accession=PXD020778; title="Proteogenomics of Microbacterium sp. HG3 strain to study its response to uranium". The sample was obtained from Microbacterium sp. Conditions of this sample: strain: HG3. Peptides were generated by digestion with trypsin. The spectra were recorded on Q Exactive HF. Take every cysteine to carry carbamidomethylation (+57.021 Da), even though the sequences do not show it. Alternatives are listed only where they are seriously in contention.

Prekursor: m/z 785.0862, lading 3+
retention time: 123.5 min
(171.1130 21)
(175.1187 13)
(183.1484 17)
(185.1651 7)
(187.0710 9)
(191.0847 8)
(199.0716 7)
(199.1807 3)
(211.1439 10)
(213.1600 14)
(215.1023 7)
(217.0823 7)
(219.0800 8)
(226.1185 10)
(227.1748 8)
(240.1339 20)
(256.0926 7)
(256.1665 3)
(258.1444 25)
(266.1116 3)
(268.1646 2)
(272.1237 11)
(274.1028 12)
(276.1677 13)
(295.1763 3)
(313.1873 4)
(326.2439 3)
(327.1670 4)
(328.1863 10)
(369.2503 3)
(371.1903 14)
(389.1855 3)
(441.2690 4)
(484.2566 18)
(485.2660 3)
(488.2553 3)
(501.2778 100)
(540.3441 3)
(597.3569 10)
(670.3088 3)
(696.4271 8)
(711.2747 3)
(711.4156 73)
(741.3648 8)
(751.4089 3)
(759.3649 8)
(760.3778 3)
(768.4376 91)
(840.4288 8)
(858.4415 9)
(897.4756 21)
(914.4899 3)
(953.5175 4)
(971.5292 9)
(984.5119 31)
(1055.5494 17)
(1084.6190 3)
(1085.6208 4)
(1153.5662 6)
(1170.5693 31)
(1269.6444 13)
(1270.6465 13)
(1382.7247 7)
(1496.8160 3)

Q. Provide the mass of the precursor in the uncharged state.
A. Applying (m/z − 1.00728) × 3 yields 2352.237 Da.

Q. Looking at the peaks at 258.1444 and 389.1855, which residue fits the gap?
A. Peak-to-peak difference 131.0411; matches methionine (M), residue mass 131.0405.

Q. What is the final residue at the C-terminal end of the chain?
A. Residue: arginine (R).

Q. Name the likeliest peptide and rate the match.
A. GLSMVDGVVLLVDASEGPLPQTR (99%)

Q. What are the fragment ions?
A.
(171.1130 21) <b(2)>
(175.1187 13) <y(1)>
(183.1484 17) <int. PL-CO>
(185.1651 7) <int. VL-CO>
(187.0710 9) <int. DA>
(191.0847 8) <int. SM-CO>
(199.0716 7) <int. SE-H2O>
(199.1807 3) <int. LL-CO>
(211.1439 10) <int. PL>
(213.1600 14) <int. VL>
(215.1023 7) <int. VD>
(217.0823 7) <int. SE>
(219.0800 8) <int. SM>
(226.1185 10) <int. PQ>
(227.1748 8) <int. LL>
(240.1339 20) <b(3)-H2O>
(256.0926 7) <int. DAS-H2O>
(256.1665 3) <int. GVV>
(258.1444 25) <b(3)>
(266.1116 3) <?>
(268.1646 2) <int. GPL>
(272.1237 11) <int. VDG>
(274.1028 12) <int. DAS>
(276.1677 13) <y(2)>
(295.1763 3) <?>
(313.1873 4) <?>
(326.2439 3) <int. VLL>
(327.1670 4) <int. PQT>
(328.1863 10) <int. LVD>
(369.2503 3) <int. GVVL>
(371.1903 14) <int. VDGV>
(389.1855 3) <b(4)>
(441.2690 4) <int. LLVD>
(484.2566 18) <y(4)-NH3>
(485.2660 3) <?>
(488.2553 3) <b(5)>
(501.2778 100) <y(4)>
(540.3441 3) <?>
(597.3569 10) <?>
(670.3088 3) <?>
(696.4271 8) <?>
(711.2747 3) <?>
(711.4156 73) <y(6)>
(741.3648 8) <b(8)-H2O>
(751.4089 3) <y(7)-NH3>
(759.3649 8) <b(8)>
(760.3778 3) <?>
(768.4376 91) <y(7)>
(840.4288 8) <b(9)-H2O>
(858.4415 9) <b(9)>
(897.4756 21) <y(8)>
(914.4899 3) <?>
(953.5175 4) <b(10)-H2O>
(971.5292 9) <b(10)>
(984.5119 31) <y(9)>
(1055.5494 17) <y(10)>
(1084.6190 3) <b(11)>
(1085.6208 4) <b(11) 13C>
(1153.5662 6) <?>
(1170.5693 31) <y(11)>
(1269.6444 13) <y(12)>
(1270.6465 13) <y(12) 13C>
(1382.7247 7) <y(13)>
(1496.8160 3) <?>

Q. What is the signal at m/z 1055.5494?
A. At m/z 1055.5494: y(10), corresponding to the last 10 residues (ASEGPLPQTR), charge 1+.